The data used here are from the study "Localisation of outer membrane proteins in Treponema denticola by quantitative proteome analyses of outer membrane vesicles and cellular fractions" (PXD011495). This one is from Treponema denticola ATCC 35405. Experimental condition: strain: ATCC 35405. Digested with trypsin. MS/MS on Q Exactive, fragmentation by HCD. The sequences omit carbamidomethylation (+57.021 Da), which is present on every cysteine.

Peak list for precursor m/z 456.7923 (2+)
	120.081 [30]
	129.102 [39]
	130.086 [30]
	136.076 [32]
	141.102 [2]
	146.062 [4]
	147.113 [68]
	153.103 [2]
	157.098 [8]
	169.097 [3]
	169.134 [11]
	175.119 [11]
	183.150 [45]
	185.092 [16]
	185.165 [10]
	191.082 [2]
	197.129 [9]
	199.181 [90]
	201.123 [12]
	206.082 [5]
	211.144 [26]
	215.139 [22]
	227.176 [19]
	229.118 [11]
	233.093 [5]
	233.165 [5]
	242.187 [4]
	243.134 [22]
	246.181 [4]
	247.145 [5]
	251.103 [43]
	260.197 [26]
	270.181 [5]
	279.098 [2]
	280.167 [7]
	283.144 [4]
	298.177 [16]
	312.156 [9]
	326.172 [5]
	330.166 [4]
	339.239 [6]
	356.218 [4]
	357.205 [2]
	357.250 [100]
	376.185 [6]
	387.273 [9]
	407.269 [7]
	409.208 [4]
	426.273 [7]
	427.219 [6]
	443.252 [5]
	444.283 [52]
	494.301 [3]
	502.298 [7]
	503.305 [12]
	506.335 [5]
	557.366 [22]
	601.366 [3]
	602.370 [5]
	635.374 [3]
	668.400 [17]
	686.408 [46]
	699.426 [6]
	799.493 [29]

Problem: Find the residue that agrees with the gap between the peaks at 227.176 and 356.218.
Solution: A residue mass of 129.043, that of glutamate (E), matches the observed gap of 129.042.

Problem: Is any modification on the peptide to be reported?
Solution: None to report.

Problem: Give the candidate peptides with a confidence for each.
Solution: {"ILEISPIK": 0.99}

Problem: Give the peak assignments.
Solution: 357.250 is y3; 199.181 is a2; 147.113 is y1; 444.283 is y4; 686.408 is y6; 183.150 is int(PI-CO); 129.102 is y1-H2O; 130.086 is y1-NH3; 799.493 is y7; 211.144 is int(PI); 260.197 is y2; 215.139 is int(LE-CO); 243.134 is int(LE); 557.366 is y5; 227.176 is b2; 668.400 is y6-H2O; 185.092 is int(SP); 298.177 is int(ISP); 201.123 is int(IS); 312.156 is int(EIS-H2O); 157.098 is int(SP-CO); 426.273 is y4-H2O; 280.167 is int(ISP-H2O); 339.239 is y3-H2O; 427.219 is int(EISP); 270.181 is y5-H2O^2; 443.252 is int(LEIS); 242.187 is y2-H2O; 356.218 is b3; 330.166 is int(EIS); 635.374 is b6-H2O

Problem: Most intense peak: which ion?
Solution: That peak, m/z 357.250, is y3: the last 3 residues (PIK), charge 1+.

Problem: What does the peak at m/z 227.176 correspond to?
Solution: m/z: 227.176 | Ion: b2 | Description: the first 2 residues (IL), charge 1+

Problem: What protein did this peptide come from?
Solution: Flagellar assembly protein FliH (TDE_1217, Q73ND8), residues 293 to 300.

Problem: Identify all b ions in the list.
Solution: b2 and b3.